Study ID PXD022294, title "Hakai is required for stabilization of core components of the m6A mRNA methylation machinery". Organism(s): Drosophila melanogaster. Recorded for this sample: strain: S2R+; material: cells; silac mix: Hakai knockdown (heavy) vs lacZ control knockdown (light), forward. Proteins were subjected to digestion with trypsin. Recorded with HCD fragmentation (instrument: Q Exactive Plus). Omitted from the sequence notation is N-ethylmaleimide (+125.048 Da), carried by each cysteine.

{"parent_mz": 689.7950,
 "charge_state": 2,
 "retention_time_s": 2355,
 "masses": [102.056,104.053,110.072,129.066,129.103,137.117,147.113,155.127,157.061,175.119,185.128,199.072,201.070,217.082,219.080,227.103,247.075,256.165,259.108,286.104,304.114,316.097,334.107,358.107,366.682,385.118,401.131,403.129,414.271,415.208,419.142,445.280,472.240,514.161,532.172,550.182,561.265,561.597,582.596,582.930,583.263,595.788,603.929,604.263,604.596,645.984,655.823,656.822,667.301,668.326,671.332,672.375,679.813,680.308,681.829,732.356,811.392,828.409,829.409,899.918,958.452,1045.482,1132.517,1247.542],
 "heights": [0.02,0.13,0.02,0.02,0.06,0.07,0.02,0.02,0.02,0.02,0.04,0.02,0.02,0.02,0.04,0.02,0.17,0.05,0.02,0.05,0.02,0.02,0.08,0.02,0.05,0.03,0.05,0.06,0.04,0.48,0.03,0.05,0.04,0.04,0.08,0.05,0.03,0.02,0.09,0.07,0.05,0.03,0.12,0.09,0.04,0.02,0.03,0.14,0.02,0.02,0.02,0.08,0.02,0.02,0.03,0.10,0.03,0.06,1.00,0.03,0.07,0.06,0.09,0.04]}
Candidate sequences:
1) MDSSEPPYSEAR[+10.0083] (0.99)
PTMs: a heavy SILAC label on R12
Elemental formula: C50[13C]6H85N11[15N]4O23S
Calculated monoisotopic mass: 1377.5746 Da
Error: +0.6 ppm
Bonds covered: 9 of 11
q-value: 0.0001
Protein match: Elongation factor 1-alpha 1 (eEF1alpha1, P08736)
Residues: 155-166
Species: Drosophila melanogaster
Residues whose order the peaks leave open: P7-Y8, S9-E10
Explained peaks: y1 (185.128), y2 (256.165), y4 (472.240), y6 (732.356), y6 2+ (366.682), y7 (829.409), y7 2+ (415.208), y8 (958.452), y9 (1045.482), y10 (1132.517), y11 (1247.542), b2 (247.075), b3 (334.107), b5 (550.182), y7-H2O (811.392), b3-H2O (316.097), b4-H2O (403.129), b5-H2O (532.172), a2 (219.080), int(SE-H2O) (199.072), int(SE) (217.082), int(EP) (227.103), int(SSE-H2O) (286.104), int(SSE) (304.114), int(DSSE) (419.142), E immonium (102.056), M immonium (104.053)